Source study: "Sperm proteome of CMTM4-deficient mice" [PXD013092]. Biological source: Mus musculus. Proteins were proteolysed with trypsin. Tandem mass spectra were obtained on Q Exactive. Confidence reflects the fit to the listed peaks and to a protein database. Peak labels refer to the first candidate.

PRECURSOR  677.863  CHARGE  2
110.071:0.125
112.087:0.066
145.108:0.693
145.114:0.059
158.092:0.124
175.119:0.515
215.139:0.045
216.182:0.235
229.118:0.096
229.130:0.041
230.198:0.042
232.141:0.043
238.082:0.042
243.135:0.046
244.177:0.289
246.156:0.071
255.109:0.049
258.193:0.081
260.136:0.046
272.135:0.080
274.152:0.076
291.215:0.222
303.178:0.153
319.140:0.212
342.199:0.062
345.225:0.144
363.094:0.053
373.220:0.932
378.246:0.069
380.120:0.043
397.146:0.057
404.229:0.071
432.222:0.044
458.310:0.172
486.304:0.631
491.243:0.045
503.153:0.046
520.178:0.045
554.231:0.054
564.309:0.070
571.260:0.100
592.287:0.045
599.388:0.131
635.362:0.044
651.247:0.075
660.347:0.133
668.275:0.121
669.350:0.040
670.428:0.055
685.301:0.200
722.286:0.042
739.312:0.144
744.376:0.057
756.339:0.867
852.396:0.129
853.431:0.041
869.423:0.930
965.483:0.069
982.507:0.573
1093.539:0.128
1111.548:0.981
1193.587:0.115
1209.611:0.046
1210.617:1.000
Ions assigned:
y10	1111.55
b2	373.22
y8	869.42
y7	756.34
tag ion	145.11
b3	486.30
y9	982.51
y1	175.12
b1	244.18
a1	216.18
y6	685.30
a3	458.31
y7-17	739.31
a2	345.23
b4	599.39
y8-17	852.40
y10-18	1093.54
y1-17	158.09
y6-17	668.28
y5	571.26
y2-17	272.14
y9-17	965.48
immonium R-17	112.09
int ND(-18.01)QG	397.15
b5	670.43
y5-17	554.23
int EI	243.14
int EI-28	215.14
p-17^2	669.35
Suggested sequence: (+144.10)-VEIIAND(-18.01)QGNR (strong)
Modified residues: an iTRAQ 4-plex tag on the N-terminus and dehydration on D7
Elemental formula: C54[13C]3H95N18[15N]O19
Explained intensity: 71%
Cleavages seen: 7 of 10
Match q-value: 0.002
Neutral mass: 1353.711 Da